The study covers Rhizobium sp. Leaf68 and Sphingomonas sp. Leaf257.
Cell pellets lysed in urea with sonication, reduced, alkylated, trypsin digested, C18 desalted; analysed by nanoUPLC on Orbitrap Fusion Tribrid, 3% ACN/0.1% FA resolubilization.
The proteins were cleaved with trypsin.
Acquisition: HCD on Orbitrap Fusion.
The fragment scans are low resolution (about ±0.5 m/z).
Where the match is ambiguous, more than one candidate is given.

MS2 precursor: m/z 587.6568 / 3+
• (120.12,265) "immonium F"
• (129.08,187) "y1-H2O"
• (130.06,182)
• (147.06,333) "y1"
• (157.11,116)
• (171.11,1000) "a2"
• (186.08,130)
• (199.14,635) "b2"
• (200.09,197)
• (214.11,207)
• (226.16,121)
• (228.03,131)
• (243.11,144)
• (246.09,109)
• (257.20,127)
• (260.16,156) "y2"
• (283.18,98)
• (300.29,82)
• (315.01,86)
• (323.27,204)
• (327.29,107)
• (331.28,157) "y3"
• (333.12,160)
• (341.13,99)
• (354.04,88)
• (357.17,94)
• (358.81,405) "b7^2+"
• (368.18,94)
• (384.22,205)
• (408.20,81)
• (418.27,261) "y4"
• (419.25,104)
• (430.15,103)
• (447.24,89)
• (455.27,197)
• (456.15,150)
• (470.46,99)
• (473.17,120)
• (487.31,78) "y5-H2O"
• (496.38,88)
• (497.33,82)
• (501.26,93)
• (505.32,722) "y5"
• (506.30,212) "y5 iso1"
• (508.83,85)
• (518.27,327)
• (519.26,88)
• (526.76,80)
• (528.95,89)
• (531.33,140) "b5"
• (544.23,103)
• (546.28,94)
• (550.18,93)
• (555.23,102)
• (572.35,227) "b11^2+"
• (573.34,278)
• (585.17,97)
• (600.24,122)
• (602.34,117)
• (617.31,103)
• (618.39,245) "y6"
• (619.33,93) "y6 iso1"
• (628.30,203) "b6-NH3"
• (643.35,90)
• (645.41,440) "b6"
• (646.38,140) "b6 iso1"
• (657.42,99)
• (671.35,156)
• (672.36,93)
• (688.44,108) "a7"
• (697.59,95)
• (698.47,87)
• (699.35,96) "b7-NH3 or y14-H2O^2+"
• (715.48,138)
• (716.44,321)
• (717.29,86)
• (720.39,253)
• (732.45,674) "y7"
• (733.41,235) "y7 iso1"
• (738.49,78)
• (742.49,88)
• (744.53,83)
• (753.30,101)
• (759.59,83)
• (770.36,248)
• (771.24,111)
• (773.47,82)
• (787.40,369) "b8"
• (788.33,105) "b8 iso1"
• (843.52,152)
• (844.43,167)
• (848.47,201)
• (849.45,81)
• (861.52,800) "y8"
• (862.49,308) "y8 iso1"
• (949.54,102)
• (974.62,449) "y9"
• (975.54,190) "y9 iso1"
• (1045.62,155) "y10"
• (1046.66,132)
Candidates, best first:
* VVFGQNAAIENLSSAIK	very strong
PTMs: none; Elemental formula: C78H129N21O25; Explained intensity: 51%; Cleavages seen: 13 of 16; Observed mass: 1759.949 Da